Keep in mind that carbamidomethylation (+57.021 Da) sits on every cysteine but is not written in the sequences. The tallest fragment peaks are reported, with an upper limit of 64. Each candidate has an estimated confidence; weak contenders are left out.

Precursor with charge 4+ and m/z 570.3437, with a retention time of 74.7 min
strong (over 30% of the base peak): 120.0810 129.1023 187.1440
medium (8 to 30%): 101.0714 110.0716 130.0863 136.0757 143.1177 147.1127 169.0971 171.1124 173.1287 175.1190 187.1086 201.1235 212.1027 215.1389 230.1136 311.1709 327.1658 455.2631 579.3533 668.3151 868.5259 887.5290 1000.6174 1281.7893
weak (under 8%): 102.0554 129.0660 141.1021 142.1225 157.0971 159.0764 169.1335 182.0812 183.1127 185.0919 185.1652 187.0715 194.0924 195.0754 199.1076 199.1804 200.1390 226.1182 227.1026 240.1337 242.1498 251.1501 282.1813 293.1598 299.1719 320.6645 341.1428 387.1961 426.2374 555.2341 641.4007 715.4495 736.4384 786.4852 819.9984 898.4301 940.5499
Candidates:
1) TIQTVPTGAKPAILTATRPITK [0.90]
Mods: none
Calculated mass: 2277.3420 Da
Protein: BRCA2-interacting transcriptional repressor EMSY (EMSY, Q7Z589)
Observed mass: 2277.346 Da
What each peak is: 147.1127 [y1]; 715.4495 [y6]; 786.4852 [y7]; 887.5290 [y8]; 1000.6174 [y9]; 1281.7893 [y12]; 641.4007 [y12++]; 819.9984 [y16++]; 868.5259 [y17++]; 579.3533 [y17+++]; 215.1389 [b2]; 129.1023 [y1-H2O]; 130.0863 [y1-NH3]; 426.2374 [b4-H2O]; 187.1440 [a2]; 212.1027 [internal-TGA-H2O]; 230.1136 [internal-TGA]; 282.1813 [internal-PAI]; 327.1658 [internal-PTGA]; 455.2631 [internal-PTGAK]; 101.0714 [immonium Q]

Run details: Species: Homo sapiens. The sample: material: peripheral blood mononuclear cells; treatment: inflammatory stimulation; extract: nuclear proteins; method: Q Exactive LC-MS/MS. The digestion used trypsin. The data were collected using HCD fragmentation.